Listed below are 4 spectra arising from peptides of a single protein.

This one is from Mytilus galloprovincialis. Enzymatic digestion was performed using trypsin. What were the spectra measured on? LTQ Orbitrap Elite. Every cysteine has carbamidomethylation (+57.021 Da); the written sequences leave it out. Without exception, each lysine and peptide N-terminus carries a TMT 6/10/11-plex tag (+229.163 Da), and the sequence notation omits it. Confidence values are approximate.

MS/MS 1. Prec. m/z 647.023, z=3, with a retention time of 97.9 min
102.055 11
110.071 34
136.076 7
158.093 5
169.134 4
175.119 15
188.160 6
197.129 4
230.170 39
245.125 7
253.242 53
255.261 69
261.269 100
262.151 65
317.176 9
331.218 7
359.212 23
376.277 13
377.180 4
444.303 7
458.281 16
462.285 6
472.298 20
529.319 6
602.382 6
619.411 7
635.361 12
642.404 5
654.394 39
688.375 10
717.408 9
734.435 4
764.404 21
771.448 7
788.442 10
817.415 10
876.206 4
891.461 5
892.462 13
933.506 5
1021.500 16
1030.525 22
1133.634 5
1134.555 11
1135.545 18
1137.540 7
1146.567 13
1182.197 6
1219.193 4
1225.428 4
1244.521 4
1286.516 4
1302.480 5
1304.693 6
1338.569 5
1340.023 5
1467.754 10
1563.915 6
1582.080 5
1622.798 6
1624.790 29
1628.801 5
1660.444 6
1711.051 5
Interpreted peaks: 376.277 (y1 +K) | 619.411 (y3 +SR) | 734.435 (y4 +D) | 1304.693 (y9) | 1467.754 (y10 +Y) | 359.212 (b1 +E) | 472.298 (b2 +L) | 635.361 (b3 +Y) | 764.404 (b4 +E) | 892.462 (b5 +Q) | 1021.500 (b6 +E) | 602.382 (y3-NH3) | 717.408 (y4-NH3) | 788.442 (y5-NH3) | 331.218 (a1) | 444.303 (a2) | 102.055 (immonium E) | 136.076 (immonium Y) | 230.170 (cleaved tag)
Likeliest peptide: ELYEQEIADSRK
Estimated probability: 99%
Competing matches: none

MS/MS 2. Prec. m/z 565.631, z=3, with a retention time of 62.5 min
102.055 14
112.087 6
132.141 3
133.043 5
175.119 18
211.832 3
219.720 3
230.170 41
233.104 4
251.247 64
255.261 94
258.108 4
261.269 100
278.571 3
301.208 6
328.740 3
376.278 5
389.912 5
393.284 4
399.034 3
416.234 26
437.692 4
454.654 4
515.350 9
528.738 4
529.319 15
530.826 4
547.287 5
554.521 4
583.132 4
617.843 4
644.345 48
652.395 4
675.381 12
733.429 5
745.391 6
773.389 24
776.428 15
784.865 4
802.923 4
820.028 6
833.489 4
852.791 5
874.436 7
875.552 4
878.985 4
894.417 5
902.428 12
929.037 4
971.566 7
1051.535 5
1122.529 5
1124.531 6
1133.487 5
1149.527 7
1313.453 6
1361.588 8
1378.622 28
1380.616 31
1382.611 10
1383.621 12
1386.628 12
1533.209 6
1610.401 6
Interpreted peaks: 175.119 (y1 +R) | 1051.535 (y6) | 301.208 (b1 +A) | 416.234 (b2 +D) | 529.319 (b3 +L) | 644.345 (b4 +D) | 773.389 (b5 +E) | 902.428 (b6 +E) | 515.350 (y2-NH3) | 675.381 (y3-NH3) | 776.428 (y4-NH3) | 745.391 (a5) | 874.436 (a6) | 102.055 (immonium E) | 112.087 (immonium R-NH3) | 133.043 (immonium C(cam)) | 230.170 (cleaved tag)
Likeliest peptide: ADLDEETCKR
Estimated probability: 99%
Competing matches: none

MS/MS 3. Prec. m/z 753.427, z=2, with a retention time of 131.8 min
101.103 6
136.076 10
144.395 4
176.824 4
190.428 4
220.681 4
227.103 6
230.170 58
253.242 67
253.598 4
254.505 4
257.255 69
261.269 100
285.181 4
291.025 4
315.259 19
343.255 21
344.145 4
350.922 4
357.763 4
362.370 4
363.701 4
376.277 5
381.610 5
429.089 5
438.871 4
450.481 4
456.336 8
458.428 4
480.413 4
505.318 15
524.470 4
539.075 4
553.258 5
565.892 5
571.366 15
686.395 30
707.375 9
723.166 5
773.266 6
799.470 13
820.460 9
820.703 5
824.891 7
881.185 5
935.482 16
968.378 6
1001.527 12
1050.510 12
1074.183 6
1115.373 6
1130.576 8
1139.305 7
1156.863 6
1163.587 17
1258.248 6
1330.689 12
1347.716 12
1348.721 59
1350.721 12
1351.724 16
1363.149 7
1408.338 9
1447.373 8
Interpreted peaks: 376.277 (y1 +K) | 505.318 (y2 +E) | 707.375 (y4 +SD) | 820.460 (y5 +L) | 935.482 (y6 +D) | 1050.510 (y7 +D) | 1163.587 (y8 +I) | 343.255 (b1 +I) | 456.336 (b2 +I) | 571.366 (b3 +D) | 686.395 (b4 +D) | 799.470 (b5 +L) | 1001.527 (b7 +SD) | 1130.576 (b8 +E) | 315.259 (a1) | 344.145 (internal IDD) | 230.170 (cleaved tag)
Likeliest peptide: IIDDLSDEK
Estimated probability: 99%
Competing matches: none

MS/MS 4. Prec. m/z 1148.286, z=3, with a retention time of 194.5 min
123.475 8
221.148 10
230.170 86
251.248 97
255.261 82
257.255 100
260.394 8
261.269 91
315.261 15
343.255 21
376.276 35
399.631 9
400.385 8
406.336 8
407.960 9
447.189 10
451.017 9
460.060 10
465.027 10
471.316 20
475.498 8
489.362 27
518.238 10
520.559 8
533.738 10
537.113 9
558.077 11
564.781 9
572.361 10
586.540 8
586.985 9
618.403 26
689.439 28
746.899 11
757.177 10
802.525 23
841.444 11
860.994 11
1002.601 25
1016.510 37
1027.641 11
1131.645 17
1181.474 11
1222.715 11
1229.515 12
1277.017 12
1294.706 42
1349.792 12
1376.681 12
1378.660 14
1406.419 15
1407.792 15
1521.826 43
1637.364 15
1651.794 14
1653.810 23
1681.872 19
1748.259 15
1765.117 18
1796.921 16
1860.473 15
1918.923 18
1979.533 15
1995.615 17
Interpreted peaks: 376.276 (y1 +K) | 489.362 (y2 +L) | 618.403 (y3 +E) | 689.439 (y4 +A) | 802.525 (y5 +I) | 1002.601 (y7 +AE) | 1131.645 (y8 +E) | 1294.706 (y9 +Y) | 1407.792 (y10 +I) | 1521.826 (y11 +N) | 343.255 (b1 +L) | 471.316 (b2 +Q) | 572.361 (b3 +T) | 1016.510 (b7) | 315.261 (a1) | 230.170 (cleaved tag)
Likeliest peptide: LQTAEEDCKFQINIYEAEIAELK
Estimated probability: 99%
Competing matches: none

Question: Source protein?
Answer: Uncharacterized protein (MGAL_10B077567, A0A8B6HIW0).

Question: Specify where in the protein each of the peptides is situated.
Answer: ELYEQEIADSRK (129-140), IIDDLSDEK (141-149), ADLDEETCKR (231-240), LQTAEEDCKFQINIYEAEIAELK (247-269).

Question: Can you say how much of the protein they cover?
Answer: Of the 599 residues in the protein, the peptides cover 54, or 9%.